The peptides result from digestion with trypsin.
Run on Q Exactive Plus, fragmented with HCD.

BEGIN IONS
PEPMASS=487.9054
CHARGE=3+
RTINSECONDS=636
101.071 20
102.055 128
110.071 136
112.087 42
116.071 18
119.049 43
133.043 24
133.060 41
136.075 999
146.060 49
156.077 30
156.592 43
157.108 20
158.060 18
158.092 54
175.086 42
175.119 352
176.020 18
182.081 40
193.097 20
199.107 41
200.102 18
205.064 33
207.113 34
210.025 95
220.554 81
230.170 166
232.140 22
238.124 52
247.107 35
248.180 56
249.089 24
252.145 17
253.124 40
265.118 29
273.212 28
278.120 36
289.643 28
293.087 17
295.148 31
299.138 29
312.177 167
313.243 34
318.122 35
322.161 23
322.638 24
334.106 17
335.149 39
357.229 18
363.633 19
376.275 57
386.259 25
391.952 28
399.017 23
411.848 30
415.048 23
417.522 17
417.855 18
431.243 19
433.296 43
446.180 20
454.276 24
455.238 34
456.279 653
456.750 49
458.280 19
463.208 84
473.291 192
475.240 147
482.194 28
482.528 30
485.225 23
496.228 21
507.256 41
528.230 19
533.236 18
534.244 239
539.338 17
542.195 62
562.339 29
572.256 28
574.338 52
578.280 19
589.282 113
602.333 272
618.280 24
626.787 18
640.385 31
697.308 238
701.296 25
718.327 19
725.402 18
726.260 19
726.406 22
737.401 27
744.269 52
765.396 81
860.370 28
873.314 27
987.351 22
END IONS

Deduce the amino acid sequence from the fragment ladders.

Given a precursor m/z of 487.9054 and a charge of 3+, the neutral mass equals 1460.694 Da.

y-ion ladder, read starting at the C-terminus, from H2O plus a proton (19.018):
y1 175.119: +156.101 = R
y2 335.149: +160.030 = C(+57.02)
y3 463.208: +128.059 = Q
y4 534.244: +71.036 = A
y5 697.308: +163.064 = Y
y6 860.370: +163.062 = Y
Step from the last y ion to MH+: 601.33 = a stretch that the mass alone does not identify

Here is the b series, read from the N-terminus and starting from a proton (1.007):
b2 473.291: +472.284 = a gap that could be D + K(+229.16)
b3 602.333: +129.042 = E
b4 765.396: +163.063 = Y

Partial sequence: [472.284]EYYAQC(cam)R.

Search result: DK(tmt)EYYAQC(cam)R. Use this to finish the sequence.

- DK(tmt): calculated 472.285, observed 472.284
Whole peptide: calculated 1460.692 Da, measured 1460.694.

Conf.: very high, 99%
Peak labels: 101.07 = Imm-Q, 102.06 = Imm-E, 112.09 = Imm-R-NH3, 133.04 = Imm-C(cam), 136.08 = Imm-Y, 157.11 = y1-H2O, 158.09 = y1-NH3, 175.12 = y1, 200.10 = int. AQ, 230.17 = tag ion, 318.12 = y2-NH3, 335.15 = y2, 446.18 = y3-NH3, 463.21 = y3, 473.29 = b2, 534.24 = y4, 574.34 = a3, 602.33 = b3, 697.31 = y5, 737.40 = a4, 765.40 = b4, 860.37 = y6